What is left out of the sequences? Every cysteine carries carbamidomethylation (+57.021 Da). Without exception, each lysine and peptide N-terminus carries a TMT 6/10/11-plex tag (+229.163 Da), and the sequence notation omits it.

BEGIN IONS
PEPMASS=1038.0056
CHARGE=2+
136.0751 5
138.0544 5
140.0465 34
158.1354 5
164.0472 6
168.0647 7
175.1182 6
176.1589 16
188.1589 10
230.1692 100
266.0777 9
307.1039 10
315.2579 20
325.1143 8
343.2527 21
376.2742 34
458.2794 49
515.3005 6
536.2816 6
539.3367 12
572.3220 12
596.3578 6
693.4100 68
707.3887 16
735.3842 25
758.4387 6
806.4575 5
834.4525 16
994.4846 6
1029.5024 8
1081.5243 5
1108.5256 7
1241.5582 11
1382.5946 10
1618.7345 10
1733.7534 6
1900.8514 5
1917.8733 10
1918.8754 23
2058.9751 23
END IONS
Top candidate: IDGGYVCNCNPGYK (0.99)
PTMs: only the fixed ones | Calculated mass: 2074.0018 Da | Matched intensity: 67% | Cleavages seen: 12 of 13 | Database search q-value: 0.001 | Protein match: Uncharacterized protein (NEMVEDRAFT_v1g212, A7SBZ1) | Position in protein: 547-560 | Order taken from the database: C9-N10
Assigned peaks: imm. Y at 136.0751; whole tag at 230.1692; a1 at 315.2579; b1 at 343.2527; y1 at 376.2742; b2 at 458.2794; b3 at 515.3005; y2 at 539.3367; b4 at 572.3220; y3 at 596.3578; y4 at 693.4100; a5 at 707.3887; b5 at 735.3842; a6 at 806.4575; b6 at 834.4525; b7 at 994.4846; y7 at 1081.5243; b8 at 1108.5256; y8 at 1241.5582; b10 at 1382.5946

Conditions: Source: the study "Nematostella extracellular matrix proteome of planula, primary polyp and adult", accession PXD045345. Source organism: Nematostella vectensis. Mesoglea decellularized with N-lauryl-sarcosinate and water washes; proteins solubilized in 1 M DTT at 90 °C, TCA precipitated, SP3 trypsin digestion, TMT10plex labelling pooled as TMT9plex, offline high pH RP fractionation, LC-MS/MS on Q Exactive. Experimental condition: material: decellularized mesoglea (extracellular matrix). For digestion, trypsin was used. Spectra from Q Exactive.